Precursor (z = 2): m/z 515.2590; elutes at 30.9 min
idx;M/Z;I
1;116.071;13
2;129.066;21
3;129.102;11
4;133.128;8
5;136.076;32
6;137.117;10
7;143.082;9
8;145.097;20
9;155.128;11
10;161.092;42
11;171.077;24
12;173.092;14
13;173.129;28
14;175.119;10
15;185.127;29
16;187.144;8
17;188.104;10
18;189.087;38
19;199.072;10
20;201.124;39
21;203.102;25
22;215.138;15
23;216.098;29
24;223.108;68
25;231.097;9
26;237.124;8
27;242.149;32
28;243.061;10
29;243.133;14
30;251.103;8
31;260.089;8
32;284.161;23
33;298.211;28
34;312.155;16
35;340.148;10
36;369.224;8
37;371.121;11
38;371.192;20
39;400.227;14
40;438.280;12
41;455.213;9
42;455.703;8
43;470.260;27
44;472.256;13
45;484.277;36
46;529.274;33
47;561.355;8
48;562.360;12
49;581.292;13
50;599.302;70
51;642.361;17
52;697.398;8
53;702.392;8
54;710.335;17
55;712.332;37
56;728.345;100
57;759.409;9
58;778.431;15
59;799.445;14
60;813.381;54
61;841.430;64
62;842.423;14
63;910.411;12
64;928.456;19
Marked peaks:
y1+: 185.127
y2+: 242.149
y3+: 371.192
y4+: 470.260
y5+: 599.302
y6+: 728.345
y7+: 841.430
y8+: 928.456
b2+: 189.087
y5-H2O+: 581.292
y6-H2O+: 710.335
b2-H2O+: 171.077
b3-H2O+: 284.161
a2+: 161.092
Proposed peptide: TSLEEVEGR(+10) (near certain, 99%)
Modified residues: a heavy SILAC label on R9 | Elemental formula: C35[13C]6H70N8[15N]4O18 | Precursor error: +2.0 ppm | Matched intensity: 38% | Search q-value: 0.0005 | Protein's organism: Homo sapiens | Residues the ladder does not order: none

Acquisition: Organism(s): Homo sapiens. The sample: strain: HAP1; material: cells; dose: 5 µM; time: 4 hours; extract: diGly (ubiquitin remnant) peptide enrichment. The proteins underwent trypsin digestion. The peptide ions were fragmented by HCD; the mass spectrometer was Q Exactive Plus.